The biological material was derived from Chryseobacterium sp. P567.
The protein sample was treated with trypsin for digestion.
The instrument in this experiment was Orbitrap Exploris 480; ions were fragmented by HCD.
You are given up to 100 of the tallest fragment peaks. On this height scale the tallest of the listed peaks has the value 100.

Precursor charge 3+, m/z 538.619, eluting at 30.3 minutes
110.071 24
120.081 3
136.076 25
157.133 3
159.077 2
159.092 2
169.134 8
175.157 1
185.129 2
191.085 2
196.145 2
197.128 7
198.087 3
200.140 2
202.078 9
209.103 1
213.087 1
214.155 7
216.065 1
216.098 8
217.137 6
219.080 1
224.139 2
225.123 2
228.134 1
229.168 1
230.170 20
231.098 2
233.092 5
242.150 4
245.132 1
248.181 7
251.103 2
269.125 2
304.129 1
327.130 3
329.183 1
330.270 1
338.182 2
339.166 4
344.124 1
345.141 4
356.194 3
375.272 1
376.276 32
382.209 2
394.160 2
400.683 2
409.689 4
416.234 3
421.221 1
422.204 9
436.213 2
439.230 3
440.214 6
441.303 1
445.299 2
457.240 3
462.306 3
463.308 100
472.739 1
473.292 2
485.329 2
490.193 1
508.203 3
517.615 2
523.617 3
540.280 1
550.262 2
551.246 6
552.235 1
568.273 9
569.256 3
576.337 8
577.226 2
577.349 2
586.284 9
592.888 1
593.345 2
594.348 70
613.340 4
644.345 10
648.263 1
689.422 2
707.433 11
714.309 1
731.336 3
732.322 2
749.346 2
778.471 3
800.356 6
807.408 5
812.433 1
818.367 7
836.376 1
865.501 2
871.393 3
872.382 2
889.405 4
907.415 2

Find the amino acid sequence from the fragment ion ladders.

Precursor (3+) at m/z 538.619: neutral mass 1612.835 Da.

The y-ion series, read from the C-terminus, with a start of 19.018 (water plus a proton):
y1 376.276: +357.258 = K(+229.16)
y2 463.308: +87.032 = S
y3 594.348: +131.040 = M
y4 707.433: +113.085 = L/I
y5 778.471: +71.038 = A
y6 865.501: +87.030 = S
Delta (MH+ - last y): 748.34 = a gap (residues unknown)

Beginning at a proton (1.007), read the b ions from the N-terminus:
b2 242.150: +241.143 = a gap, perhaps L/I + Q
b3 356.194: +114.044 = N
b4 457.240: +101.046 = T
b5 586.284: +129.044 = E
b6 749.346: +163.062 = Y
b7 836.376: +87.030 = S
b8 907.415: +71.039 = A

Combined: <gap 241.143>NTEYSALMSK[TMT6plex]. These steps give only the mass of each gap. I and L are not distinguished.

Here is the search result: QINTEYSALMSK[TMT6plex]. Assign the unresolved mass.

The gap of 241.143 is QI, calculated 241.143.
Calculated mass 1612.833 Da; observed 1612.835 Da.

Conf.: 99%
Ions assigned: 463.308 y2; 594.348 y3; 376.276 y1; 136.076 immonium Y; 230.170 intact tag; 707.433 y4; 568.273 b5-H2O; 586.284 b5; 576.337 y3-H2O; 216.098 internal-NT; 818.367 b7-H2O; 214.155 a2; 217.137 internal-LM-CO; 440.214 b4-NH3; 233.092 internal-YS-H2O; 242.150 b2; 339.166 b3-NH3; 889.405 b8-H2O; 345.141 internal-NTE; 439.230 b4-H2O; 569.256 b5-NH3; 198.087 internal-NT-H2O; 731.336 b6-H2O; 157.133 internal-AL-CO; 457.240 b4; 508.203 internal-NTEY; 327.130 internal-NTE-H2O; 356.194 b3; 778.471 y5; 445.299 y2-H2O; 231.098 internal-TE; 338.182 b3-H2O; 689.422 y4-H2O; 394.160 internal-TEY; 191.085 internal-MS-CO; 225.123 b2-NH3; 907.415 b8; 749.346 b6; 200.140 internal-IN-CO; 185.129 internal-AL; 732.322 b6-NH3; 224.139 b2-H2O; 251.103 internal-YS; 865.501 y6; 159.077 internal-SA; 836.376 b7; 213.087 internal-TE-H2O; 228.134 internal-IN; 245.132 internal-LM; 219.080 internal-MS; 329.183 internal-INT